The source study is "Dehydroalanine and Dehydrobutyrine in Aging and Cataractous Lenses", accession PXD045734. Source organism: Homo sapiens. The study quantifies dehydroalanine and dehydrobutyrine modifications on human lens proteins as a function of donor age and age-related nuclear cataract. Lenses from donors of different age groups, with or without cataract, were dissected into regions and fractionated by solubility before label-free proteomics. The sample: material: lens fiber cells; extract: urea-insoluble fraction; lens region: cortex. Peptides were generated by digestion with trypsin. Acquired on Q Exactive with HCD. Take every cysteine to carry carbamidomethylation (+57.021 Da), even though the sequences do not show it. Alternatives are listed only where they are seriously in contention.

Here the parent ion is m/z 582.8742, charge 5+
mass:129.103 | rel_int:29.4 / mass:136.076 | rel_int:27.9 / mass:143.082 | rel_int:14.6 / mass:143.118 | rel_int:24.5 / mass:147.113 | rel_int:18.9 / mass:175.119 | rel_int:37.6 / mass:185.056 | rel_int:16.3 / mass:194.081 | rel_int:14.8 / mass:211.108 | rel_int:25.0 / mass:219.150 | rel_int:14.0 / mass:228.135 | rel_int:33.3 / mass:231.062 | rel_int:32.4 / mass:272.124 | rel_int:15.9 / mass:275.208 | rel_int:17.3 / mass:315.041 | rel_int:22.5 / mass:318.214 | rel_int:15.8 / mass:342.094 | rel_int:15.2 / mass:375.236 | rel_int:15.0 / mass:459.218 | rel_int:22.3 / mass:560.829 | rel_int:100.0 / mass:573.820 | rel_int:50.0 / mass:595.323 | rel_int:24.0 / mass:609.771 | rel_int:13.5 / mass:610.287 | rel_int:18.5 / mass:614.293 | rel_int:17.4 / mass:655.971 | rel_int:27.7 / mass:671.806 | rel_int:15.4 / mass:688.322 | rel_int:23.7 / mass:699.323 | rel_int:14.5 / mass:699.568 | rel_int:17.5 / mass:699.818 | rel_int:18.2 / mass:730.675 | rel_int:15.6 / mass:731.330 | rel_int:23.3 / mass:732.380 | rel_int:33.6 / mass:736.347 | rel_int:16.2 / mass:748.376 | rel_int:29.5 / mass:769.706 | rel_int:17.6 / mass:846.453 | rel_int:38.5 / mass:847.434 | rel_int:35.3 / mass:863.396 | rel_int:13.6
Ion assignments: 175.119 = y1 +R; 375.236 = y3 +IS; 595.323 = y5 +GY; 748.376 = y6 +H[+15.9949]; 863.396 = y7 +D; 736.347 = y18^3; 228.135 = b2 +VQ; 211.108 = b2-NH3; 136.076 = Y immonium
ID: VQDDFVEIHGKHNERQDDH[+15.9949]GYISR (prob. 15%); else VQDDFVEIHGKH[+15.9949]NERQDDHGYISR (prob. 10%); else VQDDFVEIH[+15.9949]GKHNERQDDHGYISR (prob. 10%); else something unlisted (prob. 65%)
Neutral mass: 2909.335 Da